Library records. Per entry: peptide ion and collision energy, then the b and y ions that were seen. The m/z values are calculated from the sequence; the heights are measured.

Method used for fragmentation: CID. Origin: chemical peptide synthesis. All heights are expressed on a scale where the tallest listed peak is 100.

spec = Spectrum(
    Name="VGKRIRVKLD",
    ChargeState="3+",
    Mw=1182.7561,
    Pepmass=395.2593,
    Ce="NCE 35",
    ms2=[(134.045, 16, "y1"), (157.097, 1, "b2"), (247.129, 5, "y2"), (315.700, 2, "y5^2"), (355.743, 7, "b6^2"), (372.242, 5, "y6^2"), (375.224, 12, "y3"), (405.277, 3, "b7^2"), (441.293, 3, "b4"), (450.293, 3, "y7^2"), (469.325, 72, "b8^2"), (474.292, 2, "y4"), (514.340, 9, "y8^2"), (525.867, 100, "b9^2"), (542.851, 48, "y9^2"), (554.377, 1, "b5")]
)

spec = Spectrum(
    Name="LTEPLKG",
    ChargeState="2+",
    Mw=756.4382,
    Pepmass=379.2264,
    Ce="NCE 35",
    ms2=[(204.134, 5, "y2"), (215.139, 54, "b2"), (272.160, 1, "y5^2"), (317.218, 2, "y3"), (322.684, 6, "y6^2"), (341.710, 6, "b6^2"), (344.182, 10, "b3"), (414.271, 48, "y4"), (543.314, 100, "y5"), (554.318, 8, "b5"), (644.361, 20, "y6")]
)

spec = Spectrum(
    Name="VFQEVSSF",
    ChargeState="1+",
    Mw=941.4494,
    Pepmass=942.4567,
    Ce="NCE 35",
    ms2=[(340.150, 6, "y3"), (375.203, 6, "b3"), (439.219, 10, "y4"), (504.245, 45, "b4"), (568.261, 8, "y5"), (603.314, 100, "b5"), (690.346, 35, "b6"), (696.320, 11, "y6"), (777.378, 46, "b7")]
)

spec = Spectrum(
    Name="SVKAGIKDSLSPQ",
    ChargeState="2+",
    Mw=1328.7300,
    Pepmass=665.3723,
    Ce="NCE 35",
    ms2=[(244.129, 43, "y2"), (315.203, 2, "b3"), (331.161, 11, "y3"), (386.240, 10, "b4"), (387.703, 1, "y7^2"), (443.261, 2, "b5"), (444.245, 2, "y4"), (500.295, 1, "b10^2"), (531.277, 5, "y5"), (543.811, 3, "b11^2"), (556.345, 12, "b6"), (572.322, 50, "y11^2"), (592.338, 9, "b12^2"), (646.304, 2, "y6"), (684.440, 5, "b7"), (774.399, 16, "y7"), (799.467, 8, "b8"), (886.499, 3, "b9"), (887.483, 7, "y8"), (944.505, 24, "y9"), (999.583, 28, "b10"), (1015.542, 30, "y10"), (1086.615, 100, "b11"), (1143.637, 3, "y11")]
)

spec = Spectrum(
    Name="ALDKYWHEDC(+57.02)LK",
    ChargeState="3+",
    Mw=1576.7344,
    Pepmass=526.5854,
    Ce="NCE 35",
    ms2=[(185.128, 5, "b2"), (300.155, 2, "b3"), (389.200, 2, "b6^2"), (401.182, 6, "y6^2"), (420.228, 6, "y3"), (428.250, 2, "b4"), (457.730, 7, "b7^2"), (494.221, 12, "y7^2"), (535.254, 4, "y4"), (575.753, 9, "y8^2"), (579.764, 4, "b9^2"), (591.314, 1, "b5"), (639.800, 23, "y9^2"), (659.780, 4, "b10^2"), (664.297, 17, "y5"), (697.314, 100, "y10^2"), (716.322, 5, "b11^2"), (753.856, 9, "y11^2"), (777.393, 3, "b6"), (801.356, 7, "y6"), (987.435, 2, "y7"), (1150.499, 2, "y8")]
)

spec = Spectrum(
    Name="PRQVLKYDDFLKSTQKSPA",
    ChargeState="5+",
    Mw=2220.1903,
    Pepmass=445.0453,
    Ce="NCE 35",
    ms2=[(187.108, 11, "y2"), (191.614, 1, "b3^2"), (201.621, 2, "y4^2"), (241.148, 4, "b4^2"), (254.161, 6, "b2"), (274.140, 7, "y3"), (295.848, 1, "b7^3"), (297.690, 3, "b5^2"), (316.174, 3, "y6^2"), (320.522, 4, "y9^3"), (334.191, 22, "b8^3"), (359.690, 1, "y7^2"), (361.737, 4, "b6^2"), (369.545, 12, "y10^3"), (372.533, 47, "b9^3"), (382.220, 5, "b3"), (402.235, 22, "y4"), (407.887, 11, "y11^3"), (421.556, 84, "b10^3"), (423.738, 63, "y8^2"), (459.250, 2, "b11^3"), (480.280, 100, "y9^2"), (481.288, 23, "b4"), (500.782, 40, "b8^2"), (530.293, 16, "y5"), (530.959, 5, "b13^3"), (543.282, 11, "y14^3"), (553.814, 24, "y10^2"), (558.296, 85, "b9^2"), (564.642, 11, "b14^3"), (580.977, 21, "y15^3"), (594.372, 18, "b5"), (607.328, 4, "b15^3"), (611.327, 15, "y11^2"), (614.000, 6, "y16^3"), (631.341, 29, "y6"), (650.027, 8, "b16^3"), (656.686, 1, "y17^3"), (668.841, 3, "y12^2"), (679.037, 4, "b17^3"), (688.372, 11, "b11^2"), (718.373, 5, "y7"), (722.467, 2, "b6"), (750.372, 4, "y13^2"), (752.420, 3, "b12^2")]
)

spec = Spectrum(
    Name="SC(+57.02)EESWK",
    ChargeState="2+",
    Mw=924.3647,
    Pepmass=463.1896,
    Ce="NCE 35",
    ms2=[(147.113, 3, "y1"), (248.070, 30, "b2"), (333.192, 5, "y2"), (377.113, 7, "b3"), (420.224, 33, "y3"), (506.155, 4, "b4"), (549.267, 20, "y4"), (593.187, 1, "b5"), (678.309, 100, "y5"), (779.266, 3, "b6"), (838.340, 1, "y6")]
)

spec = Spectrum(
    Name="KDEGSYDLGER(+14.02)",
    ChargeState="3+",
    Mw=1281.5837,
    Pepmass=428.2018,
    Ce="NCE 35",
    ms2=[(188.103, 1, "y3^2"), (189.135, 4, "y1"), (215.600, 2, "b4^2"), (244.129, 13, "b2"), (259.116, 4, "b5^2"), (302.158, 14, "y5^2"), (318.177, 17, "y2"), (340.648, 47, "b6^2"), (373.172, 2, "b3"), (375.199, 100, "y3"), (383.690, 10, "y6^2"), (398.161, 25, "b7^2"), (454.703, 84, "b8^2"), (455.717, 4, "y8^2"), (483.214, 10, "b9^2"), (488.283, 12, "y4"), (517.225, 9, "b5"), (520.238, 2, "y9^2"), (547.735, 2, "b10^2"), (577.752, 4, "y10^2"), (603.310, 8, "y5"), (680.289, 7, "b6"), (795.316, 28, "b7"), (908.400, 1, "b8")]
)

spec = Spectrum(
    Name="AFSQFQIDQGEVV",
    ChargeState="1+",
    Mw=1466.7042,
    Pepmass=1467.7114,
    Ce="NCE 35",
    ms2=[(646.304, 1, "y6"), (709.330, 4, "b6"), (759.388, 6, "y7"), (822.414, 18, "b7"), (887.447, 4, "y8"), (937.441, 12, "b8"), (1034.515, 3, "y9"), (1065.500, 21, "b9"), (1122.521, 15, "b10"), (1162.574, 1, "y10"), (1249.606, 6, "y11"), (1251.564, 41, "b11"), (1350.632, 100, "b12")]
)

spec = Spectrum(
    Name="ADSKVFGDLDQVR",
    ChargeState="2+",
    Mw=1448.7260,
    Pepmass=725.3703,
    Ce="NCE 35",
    ms2=[(402.198, 10, "b4"), (501.267, 17, "b5"), (517.273, 4, "y4"), (588.780, 5, "b11^2"), (630.357, 15, "y5"), (632.338, 100, "y11^2"), (648.335, 11, "b6"), (689.852, 2, "y12^2"), (705.357, 3, "b7"), (745.384, 4, "y6"), (802.405, 27, "y7"), (820.384, 7, "b8"), (933.468, 2, "b9"), (949.474, 65, "y8"), (1048.542, 37, "y9"), (1176.637, 1, "y10"), (1275.622, 3, "b12")]
)

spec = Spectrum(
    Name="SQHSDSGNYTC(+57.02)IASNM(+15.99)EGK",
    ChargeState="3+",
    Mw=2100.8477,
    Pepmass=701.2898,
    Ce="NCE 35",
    ms2=[(204.134, 2, "y2"), (333.177, 4, "y3"), (341.147, 2, "y6^2"), (376.666, 5, "y7^2"), (407.160, 2, "b8^2"), (433.208, 3, "y8^2"), (440.189, 2, "b4"), (480.212, 12, "y4"), (488.691, 11, "b9^2"), (513.223, 20, "y9^2"), (539.215, 26, "b10^2"), (555.216, 11, "b5"), (563.747, 13, "y10^2"), (594.255, 29, "y5"), (619.231, 29, "b11^2"), (642.248, 2, "b6"), (645.279, 10, "y11^2"), (675.773, 67, "b12^2"), (681.287, 86, "y6"), (711.291, 16, "b13^2"), (730.811, 2, "y13^2"), (752.324, 100, "y7"), (754.807, 17, "b14^2"), (811.829, 7, "b15^2"), (813.312, 6, "b8"), (831.840, 1, "y15^2"), (865.408, 31, "y8"), (875.356, 4, "y16^2"), (943.886, 7, "y17^2"), (949.868, 51, "b17^2"), (976.375, 10, "b9"), (978.378, 20, "b18^2"), (1007.915, 4, "y18^2"), (1025.439, 25, "y9"), (1077.423, 8, "b10"), (1126.487, 10, "y10"), (1237.454, 3, "b11"), (1350.538, 4, "b12"), (1508.607, 1, "b14")]
)

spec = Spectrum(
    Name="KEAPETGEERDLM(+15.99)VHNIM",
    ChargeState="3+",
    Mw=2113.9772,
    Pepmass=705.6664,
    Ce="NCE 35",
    ms2=[(258.145, 2, "b2"), (263.142, 4, "y2"), (329.182, 6, "b3"), (377.185, 2, "y3"), (514.244, 14, "y4"), (555.277, 6, "b5"), (564.270, 4, "b10^2"), (572.784, 8, "y9^2"), (613.313, 26, "y5"), (621.784, 8, "b11^2"), (637.305, 26, "y10^2"), (656.325, 88, "b6"), (678.326, 24, "b12^2"), (730.337, 4, "y12^2"), (751.843, 12, "b13^2"), (760.348, 4, "y6"), (780.861, 8, "y13^2"), (801.377, 28, "b14^2"), (842.389, 18, "b8"), (845.382, 4, "y14^2"), (869.907, 46, "b15^2"), (873.432, 6, "y7"), (893.909, 54, "y15^2"), (926.928, 28, "b16^2"), (929.427, 70, "y16^2"), (971.432, 4, "b9"), (993.948, 100, "y17^2")]
)